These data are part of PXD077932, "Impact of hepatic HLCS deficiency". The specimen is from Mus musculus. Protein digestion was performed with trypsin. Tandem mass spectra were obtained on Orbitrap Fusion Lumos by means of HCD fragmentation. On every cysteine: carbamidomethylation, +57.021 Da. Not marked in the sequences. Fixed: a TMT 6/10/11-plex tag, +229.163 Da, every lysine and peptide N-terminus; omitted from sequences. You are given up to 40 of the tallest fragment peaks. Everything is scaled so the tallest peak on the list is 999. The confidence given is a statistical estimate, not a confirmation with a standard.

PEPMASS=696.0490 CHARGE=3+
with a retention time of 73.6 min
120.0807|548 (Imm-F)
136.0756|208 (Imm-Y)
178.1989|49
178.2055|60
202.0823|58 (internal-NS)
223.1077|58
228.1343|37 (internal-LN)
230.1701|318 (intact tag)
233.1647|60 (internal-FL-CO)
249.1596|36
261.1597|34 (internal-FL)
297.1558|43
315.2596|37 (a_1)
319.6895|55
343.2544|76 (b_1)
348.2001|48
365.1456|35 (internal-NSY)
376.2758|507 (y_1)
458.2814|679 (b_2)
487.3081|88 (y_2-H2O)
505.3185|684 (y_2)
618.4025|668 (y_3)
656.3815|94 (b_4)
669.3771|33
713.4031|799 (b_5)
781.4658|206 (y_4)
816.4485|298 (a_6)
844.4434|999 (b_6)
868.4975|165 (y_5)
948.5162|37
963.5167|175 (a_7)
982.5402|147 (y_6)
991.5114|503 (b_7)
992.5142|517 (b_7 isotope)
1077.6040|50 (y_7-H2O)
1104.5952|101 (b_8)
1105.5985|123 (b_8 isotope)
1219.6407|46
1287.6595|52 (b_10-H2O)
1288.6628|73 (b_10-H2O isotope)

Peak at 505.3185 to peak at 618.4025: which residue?
The gap equals 113.0840 and corresponds to leucine or isoleucine (L/I), which has a residue mass of 113.0841.

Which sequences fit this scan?
  LDPTGMFLNSYLEK [99%]